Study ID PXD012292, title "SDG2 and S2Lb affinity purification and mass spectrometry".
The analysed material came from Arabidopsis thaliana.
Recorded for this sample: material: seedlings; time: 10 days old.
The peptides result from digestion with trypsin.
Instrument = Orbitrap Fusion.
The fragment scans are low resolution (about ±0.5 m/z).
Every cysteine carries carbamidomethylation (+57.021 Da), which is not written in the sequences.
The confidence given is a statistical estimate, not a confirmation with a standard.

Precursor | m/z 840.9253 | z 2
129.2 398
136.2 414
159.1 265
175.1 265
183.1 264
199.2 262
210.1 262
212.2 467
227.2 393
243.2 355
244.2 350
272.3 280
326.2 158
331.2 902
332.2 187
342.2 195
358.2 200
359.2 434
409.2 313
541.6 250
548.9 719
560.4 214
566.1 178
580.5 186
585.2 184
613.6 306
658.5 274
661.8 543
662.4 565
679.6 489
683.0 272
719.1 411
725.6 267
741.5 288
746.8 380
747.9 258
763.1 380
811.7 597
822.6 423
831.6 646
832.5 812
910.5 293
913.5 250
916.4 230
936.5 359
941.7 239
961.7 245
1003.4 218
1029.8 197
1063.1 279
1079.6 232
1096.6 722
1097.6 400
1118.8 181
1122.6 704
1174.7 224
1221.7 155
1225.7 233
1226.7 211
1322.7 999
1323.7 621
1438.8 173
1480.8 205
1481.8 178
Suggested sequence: [+26.0157]-AGGFPEPEIVHYNPK
Confidence: good
Runners-up: none
Mods: an acetaldehyde adduct on the N-terminus
Monoisotopic mass: 1679.8308 Da
Precursor error: +3.1 ppm
Matched intensity: 37%
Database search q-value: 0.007
Neutral mass: 1679.836 Da
Order not fixed by the main ion series: A1-G3, P7-V10, H11-Y12, N13-K15
Fragment assignments: y(11) at 1322.7; a(4) at 331.2; y(9) at 1096.6; y(9)++ at 548.9; precursor-H2O++ at 831.6; y(11)++ at 661.8; b(3) at 212.2; b(4) at 359.2; immonium Y at 136.2; y(9) isotope at 1097.6; y(1)-H2O at 129.2; y(10)++ at 613.6; y(5) at 658.5; y(10) at 1225.7; y(9)-NH3 at 1079.6; y(10) isotope at 1226.7; y(3) at 358.2; b(6) at 585.2